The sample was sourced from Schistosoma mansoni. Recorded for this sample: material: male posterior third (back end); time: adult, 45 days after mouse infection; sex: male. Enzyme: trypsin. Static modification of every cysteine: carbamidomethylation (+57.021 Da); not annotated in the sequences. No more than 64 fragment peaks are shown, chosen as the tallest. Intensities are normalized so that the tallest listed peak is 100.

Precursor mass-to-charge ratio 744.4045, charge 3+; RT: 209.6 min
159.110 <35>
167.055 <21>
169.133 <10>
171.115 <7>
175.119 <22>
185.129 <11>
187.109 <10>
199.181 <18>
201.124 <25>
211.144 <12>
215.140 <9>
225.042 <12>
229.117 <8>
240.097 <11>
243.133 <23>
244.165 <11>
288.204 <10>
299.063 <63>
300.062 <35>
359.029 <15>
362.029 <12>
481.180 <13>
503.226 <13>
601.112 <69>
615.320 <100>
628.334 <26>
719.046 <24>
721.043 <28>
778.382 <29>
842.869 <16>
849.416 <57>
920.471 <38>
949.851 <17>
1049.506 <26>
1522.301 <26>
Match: SVGTALSIAVGLLEAAYPNTGAR
Conf.: 90%
Chemical formula: C98H163N27O32
Calculated monoisotopic mass: 2230.1957 Da
Precursor mass error: -1.8 ppm
Matched intensity: 37%
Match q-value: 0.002
What each peak is:
159.11: a2
175.12: y1
187.11: b2
615.32: y6
778.38: y7
849.42: y8
920.47: y9
1049.51: y10